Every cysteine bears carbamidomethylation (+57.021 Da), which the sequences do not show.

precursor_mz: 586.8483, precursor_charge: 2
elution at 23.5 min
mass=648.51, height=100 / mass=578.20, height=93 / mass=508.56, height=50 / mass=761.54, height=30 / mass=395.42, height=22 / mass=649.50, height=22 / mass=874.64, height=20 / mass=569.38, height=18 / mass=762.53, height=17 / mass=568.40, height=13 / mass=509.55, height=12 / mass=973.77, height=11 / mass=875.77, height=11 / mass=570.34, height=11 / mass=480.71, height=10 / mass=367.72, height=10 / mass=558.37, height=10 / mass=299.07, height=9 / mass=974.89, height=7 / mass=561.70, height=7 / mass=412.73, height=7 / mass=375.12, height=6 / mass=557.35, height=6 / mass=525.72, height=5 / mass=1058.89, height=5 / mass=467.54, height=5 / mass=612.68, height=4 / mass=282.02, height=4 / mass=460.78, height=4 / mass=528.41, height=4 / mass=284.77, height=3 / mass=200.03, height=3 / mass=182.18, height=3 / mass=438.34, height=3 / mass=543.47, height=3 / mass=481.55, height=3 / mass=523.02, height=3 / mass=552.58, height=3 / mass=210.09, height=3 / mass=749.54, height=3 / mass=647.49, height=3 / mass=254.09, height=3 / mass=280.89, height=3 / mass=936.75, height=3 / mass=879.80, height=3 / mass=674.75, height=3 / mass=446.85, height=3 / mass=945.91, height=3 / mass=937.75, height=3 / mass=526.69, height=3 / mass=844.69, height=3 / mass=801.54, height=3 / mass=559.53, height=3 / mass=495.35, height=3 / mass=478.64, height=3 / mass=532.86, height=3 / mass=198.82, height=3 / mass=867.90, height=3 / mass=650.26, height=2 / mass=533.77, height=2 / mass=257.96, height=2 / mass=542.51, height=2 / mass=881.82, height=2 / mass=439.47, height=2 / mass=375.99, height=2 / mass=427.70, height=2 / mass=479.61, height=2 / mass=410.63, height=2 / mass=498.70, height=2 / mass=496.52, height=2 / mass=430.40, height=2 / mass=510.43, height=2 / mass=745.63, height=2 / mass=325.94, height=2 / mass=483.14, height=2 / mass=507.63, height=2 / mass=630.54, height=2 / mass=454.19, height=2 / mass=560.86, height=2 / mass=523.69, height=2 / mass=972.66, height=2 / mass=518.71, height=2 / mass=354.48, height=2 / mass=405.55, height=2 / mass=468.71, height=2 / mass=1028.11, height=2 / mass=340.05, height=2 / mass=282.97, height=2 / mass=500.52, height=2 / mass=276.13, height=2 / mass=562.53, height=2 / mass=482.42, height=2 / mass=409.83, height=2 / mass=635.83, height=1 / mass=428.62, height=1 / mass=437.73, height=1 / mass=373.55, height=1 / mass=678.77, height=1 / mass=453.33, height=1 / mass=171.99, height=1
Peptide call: QAVLISTALEK
Match probability: 0.99
Molecular formula: C52H93N13O17
Monoisotopic mass: 1171.6812 Da
Matched intensity: 60%
Bonds covered: 5 of 10
Source protein: ABC transporter lipoprotein BldKB (SLIV_12815, A0ABM5R056)
Location: 451-461
Taxon: Streptomyces lividans
Order taken from the database: Q1-A2, T7-K11
Ions assigned: 182.18 b2-18 | 299.07 b3 | 395.42 b4-17 | 508.56 b5-17 | 509.55 b5-17 iso1 | 543.47 y5-18 | 578.20 prec-18^2 | 612.68 b6 | 648.51 y6 | 649.50 y6 iso1 | 761.54 y7 | 762.53 y7 iso1 | 874.64 y8 | 875.77 y8 iso1 | 879.80 b9-18 | 973.77 y9 | 974.89 y9 iso1

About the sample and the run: Sample: Streptomyces lividans TK24. Sample conditions: strain: TK24; material: culture supernatant (secretome); medium: minimal medium; time: late-log exponential phase; method: in-solution digestion. The peptides come from proteins digested with trypsin. Fragmentation: CID. Fragment tolerance: 0.5 m/z.